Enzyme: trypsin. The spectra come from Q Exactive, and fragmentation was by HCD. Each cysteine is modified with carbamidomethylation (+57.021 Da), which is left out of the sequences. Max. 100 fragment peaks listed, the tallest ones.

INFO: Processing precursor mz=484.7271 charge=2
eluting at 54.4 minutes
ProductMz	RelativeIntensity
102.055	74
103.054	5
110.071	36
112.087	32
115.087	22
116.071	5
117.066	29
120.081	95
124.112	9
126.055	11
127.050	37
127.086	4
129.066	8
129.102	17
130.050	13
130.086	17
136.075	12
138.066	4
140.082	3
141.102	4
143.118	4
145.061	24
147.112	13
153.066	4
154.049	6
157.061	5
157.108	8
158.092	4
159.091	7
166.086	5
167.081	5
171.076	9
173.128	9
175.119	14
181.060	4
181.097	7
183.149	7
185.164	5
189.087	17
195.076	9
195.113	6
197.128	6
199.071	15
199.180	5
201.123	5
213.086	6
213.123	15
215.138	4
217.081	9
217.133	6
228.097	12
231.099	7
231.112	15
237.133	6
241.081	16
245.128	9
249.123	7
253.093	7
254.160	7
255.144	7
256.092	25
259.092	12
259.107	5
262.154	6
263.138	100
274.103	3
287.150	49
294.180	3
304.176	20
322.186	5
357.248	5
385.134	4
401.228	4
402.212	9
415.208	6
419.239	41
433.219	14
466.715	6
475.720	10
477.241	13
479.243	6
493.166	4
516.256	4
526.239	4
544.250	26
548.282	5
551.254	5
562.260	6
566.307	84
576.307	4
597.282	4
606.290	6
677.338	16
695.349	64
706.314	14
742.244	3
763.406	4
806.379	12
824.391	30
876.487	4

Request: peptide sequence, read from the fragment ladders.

The 2+ precursor ion, m/z 484.7271, has neutral mass 967.440 Da.

y series, read from the C-terminus, starting from water plus a proton (19.018):
y1 166.086: +147.068 = F
y2 263.138: +97.052 = P
y3 419.239: +156.101 = R
y4 566.307: +147.068 = F
y5 695.349: +129.042 = E
y6 824.391: +129.042 = E
Remaining mass between the last y ion and MH+: 144.06 = possibly G + S

In the b series, reading runs from the N-terminus and begins at a proton (1.007):
b2 145.061: +144.054 = possibly G + S
b3 274.103: +129.042 = E
b? 706.314: +432.211 = a gap, left open
MH+ minus water minus the last b ion: 244.12 = possibly F + P, or L/I + M

Combined: [gap 144.054]EEFRPF. These steps give only the mass of each gap.

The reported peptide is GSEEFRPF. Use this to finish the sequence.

144.054: GS, 144.053 by calculation
Total: 967.440 Da calculated, 967.440 Da from the precursor.

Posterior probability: 99%
Assignments:
y1+ 166.086
y2+ 263.138
y3+ 419.239
y4+ 566.307
y5+ 695.349
y6+ 824.391
b2+ 145.061
b3+ 274.103
b6+ 706.314
y2-H2O+ 245.128
y3-H2O+ 401.228
y3-NH3+ 402.212
y5-H2O+ 677.338
y6-H2O+ 806.379
b2-H2O+ 127.050
b3-H2O+ 256.092
b4-H2O+ 385.134
a2+ 117.066
p-H2O++ 475.720
SE-CO internal 189.087
SE-H2O internal 199.071
SE internal 217.081
EE-CO internal 231.099
EE-H2O internal 241.081
RP internal 254.160
EE internal 259.092
FR internal 304.176
EFR-H2O internal 415.208
EFR internal 433.219
EEFR internal 562.260
Imm-E 102.055
Imm-R-NH3 112.087
Imm-F 120.081